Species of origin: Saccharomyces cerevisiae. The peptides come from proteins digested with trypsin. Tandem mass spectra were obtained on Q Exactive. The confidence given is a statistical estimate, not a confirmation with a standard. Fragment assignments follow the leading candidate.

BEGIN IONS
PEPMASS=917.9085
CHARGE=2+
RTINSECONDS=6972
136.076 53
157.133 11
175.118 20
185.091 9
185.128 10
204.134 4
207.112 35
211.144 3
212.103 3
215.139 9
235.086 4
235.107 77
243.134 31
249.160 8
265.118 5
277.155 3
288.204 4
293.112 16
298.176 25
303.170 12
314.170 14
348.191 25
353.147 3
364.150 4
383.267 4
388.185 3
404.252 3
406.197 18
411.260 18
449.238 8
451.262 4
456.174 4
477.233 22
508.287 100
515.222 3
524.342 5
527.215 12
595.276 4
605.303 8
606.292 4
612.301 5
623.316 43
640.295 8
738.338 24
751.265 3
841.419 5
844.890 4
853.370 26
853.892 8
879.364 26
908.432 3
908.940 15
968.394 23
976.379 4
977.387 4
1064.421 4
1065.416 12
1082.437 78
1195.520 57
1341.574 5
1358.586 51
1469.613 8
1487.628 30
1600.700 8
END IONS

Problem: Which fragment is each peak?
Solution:
175.118,y1 +R
288.204,y2 +I
451.262,y3 +Y
508.287,y4 +G
623.316,y5 +N[Deamidated]
738.338,y6 +D
853.370,y7 +D
968.394,y8 +D
1082.437,y9 +N
1195.520,y10 +L
1358.586,y11 +Y
1487.628,y12 +E
1600.700,y13 +I
235.107,b2 +YA
348.191,b3 +I
477.233,b4 +E
640.295,b5 +Y
606.292,y5-NH3
1064.421,y9-H2O
1065.416,y9-NH3
1469.613,y12-H2O
207.112,a2
449.238,a4
612.301,a5
157.133,int. AI-CO
185.128,int. AI
215.139,int. IE-CO
243.134,int. IE
249.160,int. YL-CO
265.118,int. EY-CO
277.155,int. YL
293.112,int. EY
314.170,int. AIE
388.185,int. IEY-H2O
406.197,int. IEY
136.076,Imm-Y

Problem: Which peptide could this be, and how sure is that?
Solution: YAIEYLNDDDN[Deamidated]GYIR - 0.99